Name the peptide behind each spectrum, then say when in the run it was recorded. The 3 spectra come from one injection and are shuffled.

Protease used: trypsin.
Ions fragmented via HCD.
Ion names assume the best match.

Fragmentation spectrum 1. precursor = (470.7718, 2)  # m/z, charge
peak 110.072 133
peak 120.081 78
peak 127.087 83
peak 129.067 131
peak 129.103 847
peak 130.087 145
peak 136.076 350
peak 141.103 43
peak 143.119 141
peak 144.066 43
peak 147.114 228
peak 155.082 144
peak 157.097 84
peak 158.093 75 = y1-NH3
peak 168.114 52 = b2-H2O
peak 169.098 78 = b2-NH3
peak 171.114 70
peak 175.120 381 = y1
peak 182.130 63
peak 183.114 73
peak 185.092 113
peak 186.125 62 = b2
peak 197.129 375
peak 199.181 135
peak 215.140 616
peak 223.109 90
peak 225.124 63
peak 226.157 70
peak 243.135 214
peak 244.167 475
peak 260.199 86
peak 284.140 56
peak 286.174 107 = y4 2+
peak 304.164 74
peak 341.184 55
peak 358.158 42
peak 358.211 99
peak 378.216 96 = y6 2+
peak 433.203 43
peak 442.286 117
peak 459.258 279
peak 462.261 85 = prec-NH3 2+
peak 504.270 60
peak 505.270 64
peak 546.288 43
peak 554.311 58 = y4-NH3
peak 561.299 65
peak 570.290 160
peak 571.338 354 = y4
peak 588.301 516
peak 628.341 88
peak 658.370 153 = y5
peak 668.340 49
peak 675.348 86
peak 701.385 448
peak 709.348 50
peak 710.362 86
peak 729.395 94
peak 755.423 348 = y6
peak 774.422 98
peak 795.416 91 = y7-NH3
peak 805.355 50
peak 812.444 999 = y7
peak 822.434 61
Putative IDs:
- KGPSPWLR (0.99)
Elution time: 17.9 minutes

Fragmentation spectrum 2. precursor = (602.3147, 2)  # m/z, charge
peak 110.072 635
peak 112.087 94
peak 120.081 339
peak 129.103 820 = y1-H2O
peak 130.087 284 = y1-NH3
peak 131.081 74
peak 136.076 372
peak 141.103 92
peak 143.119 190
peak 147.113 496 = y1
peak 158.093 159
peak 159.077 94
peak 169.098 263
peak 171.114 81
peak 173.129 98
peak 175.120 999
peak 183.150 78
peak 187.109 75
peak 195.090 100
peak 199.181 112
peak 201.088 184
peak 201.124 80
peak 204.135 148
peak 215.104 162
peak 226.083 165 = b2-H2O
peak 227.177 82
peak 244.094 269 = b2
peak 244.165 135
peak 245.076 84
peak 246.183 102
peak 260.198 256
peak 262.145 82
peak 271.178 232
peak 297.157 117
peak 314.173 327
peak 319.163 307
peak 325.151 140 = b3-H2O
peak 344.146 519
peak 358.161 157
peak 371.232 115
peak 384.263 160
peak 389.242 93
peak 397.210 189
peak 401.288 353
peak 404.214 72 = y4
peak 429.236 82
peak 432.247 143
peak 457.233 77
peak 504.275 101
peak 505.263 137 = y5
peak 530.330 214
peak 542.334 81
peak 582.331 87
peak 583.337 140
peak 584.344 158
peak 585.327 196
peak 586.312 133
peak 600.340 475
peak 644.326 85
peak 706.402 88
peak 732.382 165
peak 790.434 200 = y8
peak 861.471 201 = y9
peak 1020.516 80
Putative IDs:
- ENVASVVTAADK (0.99)
Elution time: 29.3 minutes

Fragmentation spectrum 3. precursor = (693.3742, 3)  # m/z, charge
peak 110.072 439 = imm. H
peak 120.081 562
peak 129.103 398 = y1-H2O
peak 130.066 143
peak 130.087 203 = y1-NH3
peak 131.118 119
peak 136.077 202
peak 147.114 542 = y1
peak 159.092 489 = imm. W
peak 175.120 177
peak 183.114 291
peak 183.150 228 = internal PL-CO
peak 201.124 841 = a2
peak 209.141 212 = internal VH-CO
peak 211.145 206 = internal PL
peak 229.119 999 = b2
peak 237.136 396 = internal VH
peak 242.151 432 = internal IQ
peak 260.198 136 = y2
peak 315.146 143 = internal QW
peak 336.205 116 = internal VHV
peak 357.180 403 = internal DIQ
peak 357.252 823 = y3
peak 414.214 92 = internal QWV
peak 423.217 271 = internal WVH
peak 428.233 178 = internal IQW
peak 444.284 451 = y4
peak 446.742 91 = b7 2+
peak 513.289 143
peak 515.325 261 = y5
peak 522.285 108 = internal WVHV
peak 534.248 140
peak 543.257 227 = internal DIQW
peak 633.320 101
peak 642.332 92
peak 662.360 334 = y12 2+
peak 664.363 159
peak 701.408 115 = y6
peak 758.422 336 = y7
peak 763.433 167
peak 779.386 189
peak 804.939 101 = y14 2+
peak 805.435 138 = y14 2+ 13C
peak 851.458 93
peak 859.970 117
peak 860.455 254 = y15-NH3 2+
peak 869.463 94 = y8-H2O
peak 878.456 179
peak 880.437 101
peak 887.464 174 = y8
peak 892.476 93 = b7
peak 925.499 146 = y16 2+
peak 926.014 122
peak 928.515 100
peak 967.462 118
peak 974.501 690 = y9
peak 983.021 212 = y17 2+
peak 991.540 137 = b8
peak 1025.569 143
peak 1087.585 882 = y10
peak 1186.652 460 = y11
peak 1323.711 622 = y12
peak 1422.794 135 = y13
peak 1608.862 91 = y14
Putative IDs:
- IDIQWVHVLSEGWASPLK (0.99)
Elution time: 74.0 minutes